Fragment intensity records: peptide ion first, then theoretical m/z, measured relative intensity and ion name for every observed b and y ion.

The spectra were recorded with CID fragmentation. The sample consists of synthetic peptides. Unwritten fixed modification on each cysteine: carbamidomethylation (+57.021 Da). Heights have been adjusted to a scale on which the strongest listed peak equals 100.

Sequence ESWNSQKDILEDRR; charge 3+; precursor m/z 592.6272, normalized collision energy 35
[
166.114   10.0 = y2++
175.119   3.0 = y1+
223.627   8.0 = y3++
288.148   6.0 = y4++
331.220   10.0 = y2+
344.690   3.0 = y5++
401.233   100.0 = y6++
403.161   1.0 = b3+
430.698   1.0 = b7++
446.247   4.0 = y3+
458.746   15.0 = y7++
488.212   1.0 = b8++
517.204   2.0 = b4+
522.793   8.0 = y8++
544.754   2.0 = b9++
575.290   31.0 = y4+
586.823   14.0 = y9++
630.339   29.0 = y10++
687.360   47.0 = y11++
688.374   7.0 = y5+
732.295   1.0 = b6+
780.400   31.0 = y12++
801.458   10.0 = y6+
823.916   3.0 = y13++
975.417   9.0 = b8+
1445.654   8.0 = b12+
]

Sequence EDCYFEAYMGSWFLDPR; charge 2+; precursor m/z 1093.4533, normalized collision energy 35
[
387.199   20.5 = y3+
405.107   1.3 = b3+
500.283   6.4 = y4+
568.171   2.6 = b4+
647.351   42.3 = y5+
671.816   1.3 = y11++
715.239   9.0 = b5+
736.337   1.3 = y12++
833.430   33.3 = y6+
844.282   15.4 = b6+
891.403   2.6 = y14++
915.319   25.6 = b7+
920.462   33.3 = y7+
971.419   5.1 = y15++
977.484   100.0 = y8+
1028.932   2.6 = y16++
1078.382   37.2 = b8+
1108.524   64.1 = y9+
1209.423   43.6 = b9+
1266.444   15.4 = b10+
1271.588   59.0 = y10+
1342.625   34.6 = y11+
1353.476   15.4 = b11+
1471.667   24.4 = y12+
1539.556   15.4 = b12+
1618.736   12.8 = y13+
1686.624   15.4 = b13+
1781.799   14.1 = y14+
1799.708   35.9 = b14+
1914.735   59.0 = b15+
]

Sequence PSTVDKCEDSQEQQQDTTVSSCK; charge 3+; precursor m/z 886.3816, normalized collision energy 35
[
286.140   1.0 = b3+
290.642   1.0 = y5++
307.143   12.0 = y2+
341.165   2.0 = y6++
385.208   8.0 = b4+
394.175   18.0 = y3+
481.208   100.0 = y4+
500.235   25.0 = b5+
513.232   2.0 = y9++
516.719   4.0 = b9++
560.235   3.0 = b10++
577.261   5.0 = y10++
580.276   32.0 = y5+
624.264   15.0 = b11++
628.330   16.0 = b6+
641.291   13.0 = y11++
681.324   39.0 = y6+
688.785   35.0 = b12++
705.812   6.0 = y12++
752.815   57.0 = b13++
769.841   4.0 = y13++
782.371   52.0 = y7+
788.361   7.0 = b7+
813.357   28.0 = y14++
816.844   53.0 = b14++
870.871   9.0 = y15++
897.398   56.0 = y8+
917.403   16.0 = b8+
935.392   6.0 = y16++
938.387   56.0 = b16++
988.911   10.0 = b17++
1015.407   13.0 = y17++
1025.457   75.0 = y9+
1032.430   44.0 = b9+
1039.434   13.0 = b18++
1079.455   50.0 = y18++
1088.969   45.0 = b19++
1119.462   20.0 = b10+
1132.485   18.0 = b20++
1136.968   32.0 = y19++
1153.515   45.0 = y10+
1176.001   5.0 = b21++
1186.502   11.0 = y20++
1237.026   30.0 = y21++
1247.521   34.0 = b11+
1256.016   8.0 = b22++
1280.542   13.0 = y22++
1281.574   29.0 = y11+
1376.563   26.0 = b12+
1410.617   15.0 = y12+
1504.622   13.0 = b13+
1625.707   3.0 = y14+
1632.681   3.0 = b14+
1740.734   1.0 = y15+
]

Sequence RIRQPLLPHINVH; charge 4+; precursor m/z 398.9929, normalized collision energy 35
[
156.077   26.0 = y1+
207.115   1.0 = y5+++
213.650   7.0 = b3++
241.640   4.0 = y4++
255.145   5.0 = y2+
270.192   2.0 = b2+
277.680   5.0 = b4++
310.169   3.0 = y5++
326.206   1.0 = b5++
347.206   3.0 = y9+++
358.696   6.0 = y6++
369.188   17.0 = y3+
371.233   44.0 = b9+++
382.748   17.0 = b6++
389.893   8.0 = y10+++
408.928   8.0 = b10+++
415.238   2.0 = y7++
426.294   3.0 = b3+
439.290   57.0 = b7++
441.926   4.0 = y11+++
446.942   100.0 = b11+++
479.621   6.0 = y12+++
479.965   38.0 = b12+++
482.272   34.0 = y4+
487.817   36.0 = b8++
520.306   5.0 = y9++
554.352   1.0 = b4+
556.346   41.0 = b9++
612.888   6.0 = b10++
619.331   5.0 = y5+
669.909   4.0 = b11++
716.384   3.0 = y6+
]

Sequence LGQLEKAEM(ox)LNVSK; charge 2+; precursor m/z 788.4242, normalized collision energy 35
[
234.145   18.2 = y2+
299.171   27.3 = b3+
333.213   18.2 = y3+
412.255   18.2 = b4+
447.256   27.3 = y4+
541.298   36.4 = b5+
560.340   27.3 = y5+
622.321   18.2 = b11++
639.342   27.3 = y11++
669.393   27.3 = b6+
671.855   18.2 = b12++
703.371   27.3 = y12++
707.376   36.4 = y6+
715.371   18.2 = b13++
731.882   27.3 = y13++
740.430   36.4 = b7+
836.418   45.5 = y7+
869.473   45.5 = b8+
907.455   100.0 = y8+
1016.508   18.2 = b9+
1035.550   81.8 = y9+
1129.592   27.3 = b10+
1164.593   54.5 = y10+
1243.635   18.2 = b11+
1277.677   18.2 = y11+
1342.703   54.5 = b12+
1429.736   9.1 = b13+
]

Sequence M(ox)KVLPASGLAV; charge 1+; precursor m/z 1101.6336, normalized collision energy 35
[
375.206   2.0 = b3+
446.261   2.0 = y5+
488.290   9.0 = b4+
614.351   100.0 = y7+
656.380   10.0 = b6+
727.435   37.0 = y8+
743.412   9.0 = b7+
800.433   7.0 = b8+
826.503   3.0 = y9+
913.518   42.0 = b9+
954.598   2.0 = y10+
984.555   55.0 = b10+
]

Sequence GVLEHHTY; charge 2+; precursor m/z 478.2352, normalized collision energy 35
[
157.097   3.0 = b2+
182.081   19.0 = y1+
270.181   5.0 = b3+
279.127   4.0 = y4++
283.129   11.0 = y2+
337.174   1.0 = b6++
387.698   100.0 = b7++
399.224   3.0 = b4+
400.190   48.0 = y6++
420.188   6.0 = y3+
449.725   7.0 = y7++
536.283   3.0 = b5+
557.247   11.0 = y4+
673.342   11.0 = b6+
686.289   12.0 = y5+
774.389   4.0 = b7+
799.373   14.0 = y6+
]

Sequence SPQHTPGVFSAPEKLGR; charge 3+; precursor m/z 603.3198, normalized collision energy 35
[
175.119   2.0 = y1+
232.140   3.0 = y2+
237.163   1.0 = y4++
313.151   2.0 = b3+
345.224   8.0 = y3+
350.211   45.0 = y6++
385.730   10.0 = y7++
402.704   5.0 = b8++
429.246   10.0 = y8++
450.210   9.0 = b4+
473.319   17.0 = y4+
476.238   8.0 = b9++
502.780   24.0 = y9++
519.754   9.0 = b10++
551.257   18.0 = b5+
552.314   9.0 = y10++
555.272   10.0 = b11++
580.825   13.0 = y11++
629.351   38.0 = y12++
648.310   2.0 = b6+
668.320   2.0 = b13++
679.875   66.0 = y13++
699.415   100.0 = y6+
705.331   4.0 = b7+
732.367   5.0 = b14++
748.404   83.0 = y14++
770.452   16.0 = y7+
788.910   4.0 = b15++
804.400   29.0 = b8+
812.434   14.0 = y15++
817.420   5.0 = b16++
857.484   18.0 = y8+
860.960   2.0 = y16++
951.468   6.0 = b9+
1004.552   7.0 = y9+
1038.500   3.0 = b10+
1109.537   9.0 = b11+
1257.695   7.0 = y12+
]

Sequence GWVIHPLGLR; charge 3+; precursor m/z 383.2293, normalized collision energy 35
[
175.119   1.0 = y1+
244.108   24.0 = b2+
278.184   5.0 = y5++
343.176   4.0 = b3+
345.224   2.0 = y3+
346.714   5.0 = y6++
402.232   4.0 = b7++
403.256   19.0 = y7++
452.790   100.0 = y8++
456.261   2.0 = b4+
458.309   2.0 = y4+
555.361   4.0 = y5+
593.319   1.0 = b5+
]

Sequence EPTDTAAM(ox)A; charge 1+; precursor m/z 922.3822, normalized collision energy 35
[
308.127   8.0 = y3+
379.165   16.0 = y4+
480.212   20.0 = y5+
544.225   12.0 = b5+
595.239   16.0 = y6+
615.262   40.0 = b6+
686.299   68.0 = b7+
696.287   32.0 = y7+
793.340   4.0 = y8+
833.335   100.0 = b8+
]

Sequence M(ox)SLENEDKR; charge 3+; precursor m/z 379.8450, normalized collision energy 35
[
152.111   14.3 = y2++
175.119   14.3 = y1+
209.624   28.6 = y3++
235.075   14.3 = b2+
303.214   21.4 = y2+
331.167   50.0 = y5++
348.159   7.1 = b3+
395.688   92.9 = y6++
452.230   85.7 = y7++
477.201   7.1 = b4+
495.746   100.0 = y8++
]

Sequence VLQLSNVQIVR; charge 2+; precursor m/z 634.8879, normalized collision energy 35
[
213.160   7.0 = b2+
274.187   21.0 = y2+
341.218   40.0 = b3+
387.271   32.0 = y3+
408.240   3.0 = y7++
454.302   23.0 = b4+
464.782   2.0 = y8++
515.330   61.0 = y4+
528.812   90.0 = y9++
541.334   16.0 = b5+
585.354   18.0 = y10++
614.398   45.0 = y5+
655.377   11.0 = b6+
728.441   43.0 = y6+
754.446   30.0 = b7+
815.473   100.0 = y7+
882.504   20.0 = b8+
928.557   63.0 = y8+
995.588   25.0 = b9+
1056.616   18.0 = y9+
1094.657   24.0 = b10+
]

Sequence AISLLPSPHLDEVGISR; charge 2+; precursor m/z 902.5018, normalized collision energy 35
[
385.245   9.0 = b4+
432.257   2.0 = y4+
498.329   6.0 = b5+
531.325   3.0 = y5+
561.799   5.0 = y10++
653.841   24.0 = y12++
660.367   5.0 = y6+
682.413   1.0 = b7+
710.383   7.0 = y13++
766.925   5.0 = y14++
771.930   1.0 = b15++
775.394   5.0 = y7+
810.441   11.0 = y15++
888.479   4.0 = y8+
916.525   1.0 = b9+
1025.537   2.0 = y9+
1029.609   2.0 = b10+
1122.590   12.0 = y10+
1144.636   3.0 = b11+
1209.622   4.0 = y11+
1273.679   2.0 = b12+
1306.675   100.0 = y12+
1372.747   2.0 = b13+
1419.759   4.0 = y13+
1542.853   2.0 = b15+
]

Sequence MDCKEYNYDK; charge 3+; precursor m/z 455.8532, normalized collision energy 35
[
247.075   5.0 = b2+
407.105   1.0 = b3+
414.157   2.0 = b6++
425.203   4.0 = y3+
480.227   3.0 = y7++
539.246   5.0 = y4+
552.710   2.0 = b8++
560.242   48.0 = y8++
610.223   6.0 = b9++
617.756   100.0 = y9++
702.309   2.0 = y5+
831.352   1.0 = y6+
]